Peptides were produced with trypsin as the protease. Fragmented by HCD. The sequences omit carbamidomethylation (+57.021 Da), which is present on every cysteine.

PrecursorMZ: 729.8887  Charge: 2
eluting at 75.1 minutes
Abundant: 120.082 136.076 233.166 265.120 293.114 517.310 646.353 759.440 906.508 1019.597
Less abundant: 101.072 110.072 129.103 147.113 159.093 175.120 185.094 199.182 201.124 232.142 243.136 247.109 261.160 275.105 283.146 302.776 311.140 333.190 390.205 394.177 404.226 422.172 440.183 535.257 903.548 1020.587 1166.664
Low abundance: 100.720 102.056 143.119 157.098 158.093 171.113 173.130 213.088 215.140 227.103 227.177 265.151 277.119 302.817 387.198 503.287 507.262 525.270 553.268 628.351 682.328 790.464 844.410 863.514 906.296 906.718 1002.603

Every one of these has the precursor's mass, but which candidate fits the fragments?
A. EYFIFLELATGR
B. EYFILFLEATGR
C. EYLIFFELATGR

The answer is A, EYFIFLELATGR. Tally of matched b and y ions: 13 for A, 11 for B and 8 for C.

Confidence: 99%
Identified fragments:
mz,ion
102.056,a(1)
120.082,F immonium
136.076,Y immonium
158.093,y(1)-NH3
175.120,y(1)
215.140,internal-LE-CO
232.142,y(2)
233.166,internal-FI-CO
243.136,internal-LE
261.160,internal-FI
265.120,a(2)
275.105,b(2)-H2O
283.146,internal-YF-CO
293.114,b(2)
311.140,internal-YF
333.190,y(3)
387.198,y(4)-NH3
390.205,internal-FLE
404.226,y(4)
422.172,b(3)-H2O
440.183,b(3)
503.287,internal-IFLE
517.310,y(5)
525.270,a(4)
535.257,b(4)-H2O
553.268,b(4)
646.353,y(6)
682.328,b(5)-H2O
759.440,y(7)
906.508,y(8)
1019.597,y(9)
1166.664,y(10)